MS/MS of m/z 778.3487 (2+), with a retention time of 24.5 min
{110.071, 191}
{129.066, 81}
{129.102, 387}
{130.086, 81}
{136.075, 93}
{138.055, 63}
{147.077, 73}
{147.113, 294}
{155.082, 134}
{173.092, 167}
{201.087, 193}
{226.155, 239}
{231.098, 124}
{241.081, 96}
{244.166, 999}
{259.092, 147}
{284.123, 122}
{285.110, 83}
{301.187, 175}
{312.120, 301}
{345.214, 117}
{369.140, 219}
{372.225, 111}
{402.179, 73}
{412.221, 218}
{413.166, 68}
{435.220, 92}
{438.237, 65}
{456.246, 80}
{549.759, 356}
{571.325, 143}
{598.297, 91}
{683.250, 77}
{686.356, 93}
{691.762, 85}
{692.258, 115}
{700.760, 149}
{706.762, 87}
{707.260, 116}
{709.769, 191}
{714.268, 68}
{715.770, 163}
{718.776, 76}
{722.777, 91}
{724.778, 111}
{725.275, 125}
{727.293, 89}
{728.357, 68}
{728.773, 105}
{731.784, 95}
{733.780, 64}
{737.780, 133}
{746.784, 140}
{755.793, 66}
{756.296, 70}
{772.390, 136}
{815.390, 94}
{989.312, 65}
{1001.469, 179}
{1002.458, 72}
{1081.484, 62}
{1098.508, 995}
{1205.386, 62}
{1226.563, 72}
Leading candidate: EEAGAPGEEDAQGPAK - 0.90; alternatively EEAGAPGEEDAQGAPK - 0.05
The order of two neighbouring residues is in doubt.
Chemical formula: C63H98N18O28
Calculated mass: 1554.6798 Da
Precursor error: +2.0 ppm
Backbone bonds with an ion: 9 of 15
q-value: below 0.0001
Source protein: Secretogranin-1 (CHGB, G1U685)
Protein's organism: Oryctolagus cuniculus
Precursor neutral mass: 1554.683 Da
Order not shown by the fragments: G4-A5, G7-E8, A11-Q12, G13-A15
Annotation, assuming the first: 1098.508 -> y11; 129.102 -> y1-H2O; 549.759 -> y11²⁺; 312.120 -> b3-H2O; 147.113 -> y1; 369.140 -> b4-H2O; 1001.469 -> y10; 259.092 -> b2; 571.325 -> y6; 231.098 -> a2; 284.123 -> int. PGE; 372.225 -> y4; 241.081 -> b2-H2O; 815.390 -> y8; 686.356 -> y7; 130.086 -> y1-NH3; 1226.563 -> y13; 413.166 -> int. PGEE; 1081.484 -> y11-NH3

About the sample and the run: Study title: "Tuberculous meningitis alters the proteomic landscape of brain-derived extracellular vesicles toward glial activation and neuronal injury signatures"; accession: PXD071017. The material is from Oryctolagus cuniculus. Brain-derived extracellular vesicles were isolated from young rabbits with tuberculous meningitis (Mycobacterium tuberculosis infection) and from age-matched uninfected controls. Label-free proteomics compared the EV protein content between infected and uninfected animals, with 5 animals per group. Conditions of this sample: material: brain-derived extracellular vesicles. Digested with trypsin. The mass spectrometer was Orbitrap Exploris 240.